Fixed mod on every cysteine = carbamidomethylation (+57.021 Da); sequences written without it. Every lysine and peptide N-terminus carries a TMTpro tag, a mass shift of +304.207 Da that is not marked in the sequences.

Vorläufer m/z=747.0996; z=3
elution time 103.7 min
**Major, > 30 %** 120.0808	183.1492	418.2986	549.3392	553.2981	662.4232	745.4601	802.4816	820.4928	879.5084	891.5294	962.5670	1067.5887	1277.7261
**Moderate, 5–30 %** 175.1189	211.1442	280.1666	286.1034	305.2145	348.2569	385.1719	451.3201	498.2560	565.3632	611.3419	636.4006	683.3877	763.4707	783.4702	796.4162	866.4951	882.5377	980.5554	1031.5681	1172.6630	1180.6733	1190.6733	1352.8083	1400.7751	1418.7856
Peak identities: {"immonium F": 120.0808, "y1+": 175.1189, "int PI-CO": 183.1492, "int PI": 211.1442, "cleaved tag": 305.2145, "b1+": 418.2986, "b2+": 549.3392, "b3+": 662.4232, "y5+": 683.3877, "b4-H2O+": 745.4601, "b4+": 763.4707, "b5-H2O+": 802.4816, "b5+": 820.4928, "y7+": 879.5084, "b6+": 891.5294, "b7+": 962.5670, "y8+": 980.5554, "y9+": 1067.5887, "y10+": 1180.6733, "y11+": 1277.7261}
Possible sequences: {"LMITGAAPISTPVLTFFR": "99%"}
Modified residues: only the fixed ones
Calculated monoisotopic mass: 2238.2771 Da
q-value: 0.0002
Protein match: Long-chain-fatty-acid--CoA ligase 5 (Acsl5, O88813)
Organism: Rattus norvegicus
Residues the ladder does not order: P12-V13, L14-F17

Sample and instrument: Sample origin: Rattus norvegicus. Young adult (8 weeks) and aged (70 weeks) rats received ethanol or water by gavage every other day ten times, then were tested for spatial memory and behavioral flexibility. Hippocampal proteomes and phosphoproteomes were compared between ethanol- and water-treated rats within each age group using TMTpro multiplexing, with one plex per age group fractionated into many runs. Conditions of this sample: material: hippocampus; time: aged (70 weeks old at start); tmt mix: ethanol gavage and water gavage rats; fraction: 6. Digestion of the proteins employed trypsin. Spectra were acquired on Q Exactive HF.